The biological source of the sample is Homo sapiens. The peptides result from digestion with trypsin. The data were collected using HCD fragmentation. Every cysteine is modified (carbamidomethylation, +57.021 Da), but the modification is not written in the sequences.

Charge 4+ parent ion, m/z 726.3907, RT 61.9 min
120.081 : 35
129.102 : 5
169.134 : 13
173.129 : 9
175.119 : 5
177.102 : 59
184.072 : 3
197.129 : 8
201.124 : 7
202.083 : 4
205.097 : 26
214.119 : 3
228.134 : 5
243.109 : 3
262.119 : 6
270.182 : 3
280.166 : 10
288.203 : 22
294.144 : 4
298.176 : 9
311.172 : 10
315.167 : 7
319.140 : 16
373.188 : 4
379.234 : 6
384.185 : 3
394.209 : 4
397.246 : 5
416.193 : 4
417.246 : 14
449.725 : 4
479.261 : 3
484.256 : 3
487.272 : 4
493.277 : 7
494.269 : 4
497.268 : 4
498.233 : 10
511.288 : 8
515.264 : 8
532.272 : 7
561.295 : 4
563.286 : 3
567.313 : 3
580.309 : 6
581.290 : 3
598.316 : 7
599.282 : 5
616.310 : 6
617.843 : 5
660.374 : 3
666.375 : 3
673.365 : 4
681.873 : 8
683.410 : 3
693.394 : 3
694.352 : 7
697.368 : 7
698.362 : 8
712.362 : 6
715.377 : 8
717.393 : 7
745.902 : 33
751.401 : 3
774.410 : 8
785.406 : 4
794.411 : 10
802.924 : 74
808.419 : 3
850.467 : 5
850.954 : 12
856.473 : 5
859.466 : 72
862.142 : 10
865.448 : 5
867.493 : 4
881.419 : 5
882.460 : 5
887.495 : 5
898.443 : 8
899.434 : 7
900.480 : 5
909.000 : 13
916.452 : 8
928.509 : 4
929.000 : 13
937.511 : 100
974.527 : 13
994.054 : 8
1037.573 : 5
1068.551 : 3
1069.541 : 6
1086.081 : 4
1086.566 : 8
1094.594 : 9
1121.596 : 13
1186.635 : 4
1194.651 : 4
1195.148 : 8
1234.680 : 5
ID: GFNPVTVNSLGVLNGAQLFSLNKDELR [99%]
Modifications: none
Calculated mass: 2901.5349 Da
Precursor mass error: -0.4 ppm
Source protein: Epidermal growth factor receptor kinase substrate 8 (EPS8, Q12929)
Species: Homo sapiens
Observed mass: 2901.534 Da
Stretches of unproven order: G1-F2
Fragment assignments:
imm F	120.08
internal PV-CO	169.13
internal VT-CO	173.13
y1+	175.12
a2+	177.10
internal NS-H2O	184.07
internal PV	197.13
internal VT	201.12
internal NS	202.08
b2+	205.10
internal VN	214.12
internal LN	228.13
internal NGA	243.11
internal FN	262.12
internal LGV	270.18
internal PVT-H2O	280.17
y2+	288.20
internal PVT	298.18
internal NPV	311.17
internal TVN	315.17
b3+	319.14
internal PVTV	397.25
b4+	416.19
y3+	417.25
b5-NH3+	498.23
internal PVTVN	511.29
b5+	515.26
y4+	532.27
internal PVTVNS	598.32
b6-NH3+	599.28
b6+	616.31
y10++	617.84
y5+	660.37
y11-NH3++	673.37
y11++	681.87
b7-H2O+	697.37
b7+	715.38
y12++	717.39
y13++	745.90
y6+	774.41
y14-NH3++	794.41
y14++	802.92
y15-H2O++	850.47
y15-NH3++	850.95
y15++	859.47
y24+++	862.14
y7+	887.50
b9-H2O+	898.44
b9-NH3+	899.43
y16-NH3++	900.48
y16++	909.00
b9+	916.45
y17-H2O++	928.51
y17-NH3++	929.00
y17++	937.51
y8+	974.53
y18++	994.05
y19++	1037.57
b11-H2O+	1068.55
b11-NH3+	1069.54
y20-NH3++	1086.08
b11+	1086.57
y20++	1094.59
y9+	1121.60
y22++	1194.65
y22++ iso1	1195.15
y10+	1234.68